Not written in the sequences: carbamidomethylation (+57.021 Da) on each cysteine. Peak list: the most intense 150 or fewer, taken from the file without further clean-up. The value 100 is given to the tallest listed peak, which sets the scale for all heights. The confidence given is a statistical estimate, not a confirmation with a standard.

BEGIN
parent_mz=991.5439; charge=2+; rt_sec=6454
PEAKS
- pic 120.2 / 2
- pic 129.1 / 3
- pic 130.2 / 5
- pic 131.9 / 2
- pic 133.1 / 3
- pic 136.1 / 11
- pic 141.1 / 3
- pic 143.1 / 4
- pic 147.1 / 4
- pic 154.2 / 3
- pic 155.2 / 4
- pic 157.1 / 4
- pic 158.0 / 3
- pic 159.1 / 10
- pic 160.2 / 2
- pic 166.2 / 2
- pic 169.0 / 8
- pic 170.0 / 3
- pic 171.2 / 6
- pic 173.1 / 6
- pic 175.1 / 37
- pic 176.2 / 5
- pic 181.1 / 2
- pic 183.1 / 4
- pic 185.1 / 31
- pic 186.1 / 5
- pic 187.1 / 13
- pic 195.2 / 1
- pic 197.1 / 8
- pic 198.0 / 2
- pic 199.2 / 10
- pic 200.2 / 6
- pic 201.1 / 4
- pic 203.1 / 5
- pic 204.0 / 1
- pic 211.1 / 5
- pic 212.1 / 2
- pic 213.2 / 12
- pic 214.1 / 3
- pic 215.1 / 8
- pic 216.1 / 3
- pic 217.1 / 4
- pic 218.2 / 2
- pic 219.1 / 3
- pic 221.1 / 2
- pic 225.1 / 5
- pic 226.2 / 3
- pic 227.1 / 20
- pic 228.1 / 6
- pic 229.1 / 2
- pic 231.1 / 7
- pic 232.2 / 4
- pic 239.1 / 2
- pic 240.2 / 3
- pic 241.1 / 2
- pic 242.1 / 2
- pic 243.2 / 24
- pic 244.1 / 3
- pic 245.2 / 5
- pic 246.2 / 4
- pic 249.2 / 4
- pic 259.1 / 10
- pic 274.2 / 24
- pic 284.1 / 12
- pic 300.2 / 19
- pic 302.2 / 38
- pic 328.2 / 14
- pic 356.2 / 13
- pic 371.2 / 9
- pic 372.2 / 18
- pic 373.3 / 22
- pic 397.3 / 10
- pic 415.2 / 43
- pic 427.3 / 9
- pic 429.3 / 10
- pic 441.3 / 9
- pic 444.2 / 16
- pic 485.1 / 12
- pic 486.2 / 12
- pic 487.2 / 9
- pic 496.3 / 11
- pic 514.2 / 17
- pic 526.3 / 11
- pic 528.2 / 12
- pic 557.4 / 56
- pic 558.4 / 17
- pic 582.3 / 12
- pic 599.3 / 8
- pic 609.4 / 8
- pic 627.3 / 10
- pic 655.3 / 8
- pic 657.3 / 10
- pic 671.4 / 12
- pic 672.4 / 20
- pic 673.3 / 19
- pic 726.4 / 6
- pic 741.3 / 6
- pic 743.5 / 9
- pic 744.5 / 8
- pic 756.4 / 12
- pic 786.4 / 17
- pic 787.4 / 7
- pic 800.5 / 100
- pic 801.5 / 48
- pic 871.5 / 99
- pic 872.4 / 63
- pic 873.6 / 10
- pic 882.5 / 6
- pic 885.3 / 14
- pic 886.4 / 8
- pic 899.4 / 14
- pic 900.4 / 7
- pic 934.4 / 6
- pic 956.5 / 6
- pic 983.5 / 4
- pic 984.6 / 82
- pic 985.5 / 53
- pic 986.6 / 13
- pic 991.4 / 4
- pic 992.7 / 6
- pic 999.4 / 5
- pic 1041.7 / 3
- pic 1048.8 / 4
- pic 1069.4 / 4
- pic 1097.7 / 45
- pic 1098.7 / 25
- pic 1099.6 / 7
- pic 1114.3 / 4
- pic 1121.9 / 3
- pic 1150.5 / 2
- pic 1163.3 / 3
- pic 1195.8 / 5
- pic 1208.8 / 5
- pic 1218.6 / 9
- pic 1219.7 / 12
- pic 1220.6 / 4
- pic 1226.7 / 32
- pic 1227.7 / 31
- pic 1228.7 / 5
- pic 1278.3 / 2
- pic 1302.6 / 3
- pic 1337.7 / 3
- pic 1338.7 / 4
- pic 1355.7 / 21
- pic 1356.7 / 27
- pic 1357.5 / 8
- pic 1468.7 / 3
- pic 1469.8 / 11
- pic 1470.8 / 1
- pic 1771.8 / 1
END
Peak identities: 175.1 -> y1, 274.2 -> y2, 373.3 -> y3, 444.2 -> y4, 557.4 -> y5, 672.4 -> y6, 743.5 -> y7, 800.5 -> y8, 871.5 -> y9, 984.6 -> y10, 1097.7 -> y11, 1226.7 -> y12, 1355.7 -> y13, 213.2 -> b2, 328.2 -> b3, 514.2 -> b5, 627.3 -> b6, 756.4 -> b7, 885.3 -> b8, 157.1 -> y1-18, 356.2 -> y3-17, 655.3 -> y6-17, 1337.7 -> y13-18, 1338.7 -> y13-17, 195.2 -> b2-18, 496.3 -> b5-18, 609.4 -> b6-18, 185.1 -> a2, 300.2 -> a3, 599.3 -> a6, 427.3 -> y4-17 or y9-18^2, 558.4 -> y5 isotope, 801.5 -> y8 isotope, 872.4 -> y9 isotope, 886.4 -> b8 isotope, 985.5 -> y10 isotope, 1098.7 -> y11 isotope, 1227.7 -> y12 isotope
Best match: LVDGELEELLAGADIAVVR (0.99)
PTMs: none; Chemical formula: C87H148N22O30; Intensity explained: 56%; Cleavages seen: 16 of 18; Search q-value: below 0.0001; From protein: Cobaltochelatase, CobN subunit (cobN, A0QZ17); Residues: 42-60; Organism: Mycolicibacterium smegmatis

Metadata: organism=Mycolicibacterium smegmatis. Digestion: trypsin. Spectrometer: Orbitrap Fusion. MS2 resolution: low (0.5 m/z tolerance).